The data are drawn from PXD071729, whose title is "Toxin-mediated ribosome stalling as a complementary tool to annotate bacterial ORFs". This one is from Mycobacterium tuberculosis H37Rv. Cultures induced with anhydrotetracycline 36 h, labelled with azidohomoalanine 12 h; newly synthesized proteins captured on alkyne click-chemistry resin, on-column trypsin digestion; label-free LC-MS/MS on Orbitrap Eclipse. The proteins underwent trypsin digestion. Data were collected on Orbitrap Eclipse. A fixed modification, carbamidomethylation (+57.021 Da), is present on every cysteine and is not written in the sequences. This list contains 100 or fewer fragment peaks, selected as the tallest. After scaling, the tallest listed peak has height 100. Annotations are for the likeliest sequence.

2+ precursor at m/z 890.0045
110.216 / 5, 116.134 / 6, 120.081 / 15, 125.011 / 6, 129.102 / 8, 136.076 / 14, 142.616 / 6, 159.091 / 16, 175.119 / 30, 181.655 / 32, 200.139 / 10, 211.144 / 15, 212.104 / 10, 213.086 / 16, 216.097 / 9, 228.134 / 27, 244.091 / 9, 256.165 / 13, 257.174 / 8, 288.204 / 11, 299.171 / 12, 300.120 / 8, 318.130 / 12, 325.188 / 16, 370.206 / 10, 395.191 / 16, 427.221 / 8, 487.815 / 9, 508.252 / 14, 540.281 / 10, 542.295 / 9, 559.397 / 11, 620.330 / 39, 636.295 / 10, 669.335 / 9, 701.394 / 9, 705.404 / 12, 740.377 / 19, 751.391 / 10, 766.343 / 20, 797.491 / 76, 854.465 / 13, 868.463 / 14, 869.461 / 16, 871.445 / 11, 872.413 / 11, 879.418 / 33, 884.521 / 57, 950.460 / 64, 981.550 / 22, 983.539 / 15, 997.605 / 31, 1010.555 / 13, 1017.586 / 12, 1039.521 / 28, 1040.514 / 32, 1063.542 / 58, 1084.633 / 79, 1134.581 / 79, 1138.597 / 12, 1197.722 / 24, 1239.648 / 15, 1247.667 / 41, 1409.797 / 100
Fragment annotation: 175.12 [y(1)] | 288.20 [y(2)] | 797.49 [y(7)] | 884.52 [y(8)] | 997.61 [y(9)] | 1084.63 [y(10)] | 1197.72 [y(11)] | 1409.80 [y(13)] | 705.40 [y(13)²⁺] | 256.17 [b(3)] | 370.21 [b(4)] | 299.17 [internal-ALN] | 325.19 [internal-LNP]
Best candidate: AALNPDLSLSPIAEVIR
Match confidence: almost certain
Modified residues: none
Chemical formula: C79H135N21O25
Monoisotopic mass: 1777.9938 Da
Precursor error: +0.4 ppm
Share of listed intensity explained: 34%
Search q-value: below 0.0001
Measured neutral mass: 1777.994 Da
Apparently also in the isolation window: TSTNELALAIEEFGER (2+, m/z 890.44): 508.25 [y(4)] | 766.34 [y(6)] | 879.42 [y(7)] | 950.46 [y(8)] | 1063.54 [y(9)] | 1134.58 [y(10)] | 1247.67 [y(11)]